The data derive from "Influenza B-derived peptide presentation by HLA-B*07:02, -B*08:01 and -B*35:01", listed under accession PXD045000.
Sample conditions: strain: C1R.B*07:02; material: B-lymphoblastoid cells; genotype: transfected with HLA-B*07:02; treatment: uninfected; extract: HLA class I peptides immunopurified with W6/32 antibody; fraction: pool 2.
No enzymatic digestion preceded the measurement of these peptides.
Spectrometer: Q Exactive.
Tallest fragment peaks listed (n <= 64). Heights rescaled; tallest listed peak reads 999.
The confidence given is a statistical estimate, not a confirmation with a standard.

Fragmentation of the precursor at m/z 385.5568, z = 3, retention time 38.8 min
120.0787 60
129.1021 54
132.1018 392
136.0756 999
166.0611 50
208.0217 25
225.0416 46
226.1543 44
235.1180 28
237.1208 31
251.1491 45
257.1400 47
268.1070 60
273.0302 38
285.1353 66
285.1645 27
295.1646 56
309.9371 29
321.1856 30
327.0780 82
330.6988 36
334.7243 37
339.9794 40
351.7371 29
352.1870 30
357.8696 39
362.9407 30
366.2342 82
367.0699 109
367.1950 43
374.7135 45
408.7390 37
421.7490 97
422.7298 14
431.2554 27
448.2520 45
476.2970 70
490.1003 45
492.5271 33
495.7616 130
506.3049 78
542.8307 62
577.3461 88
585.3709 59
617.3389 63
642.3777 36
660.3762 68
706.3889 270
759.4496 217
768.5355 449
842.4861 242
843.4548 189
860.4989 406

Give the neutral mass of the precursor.
Taking the proton mass 1.00728 off the m/z and then multiplying by 3 gives 1153.649 Da.

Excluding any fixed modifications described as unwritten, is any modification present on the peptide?
No, there is none to report.

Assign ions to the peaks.
132.10 = y1 +L; 295.16 = y2 +Y; 226.15 = b2 +KP; 476.30 = b4 +HL; 660.38 = b6 +PS; 759.45 = b7 +V; 860.50 = b8 +T; 842.49 = b8-H2O; 421.75 = b8-H2O++; 235.12 = int(PH); 251.15 = int(HL); 136.08 = Imm-Y

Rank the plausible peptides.
KPHLPSVTYL
Reliability: almost certain, 99%

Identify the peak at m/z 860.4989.
Ion: b8. m/z: 860.4989. Corresponds to the first 8 residues (KPHLPSVT), charge 1+.

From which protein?
TATA-binding protein-associated factor 172 (BTAF1, O14981), residues 1666 to 1675.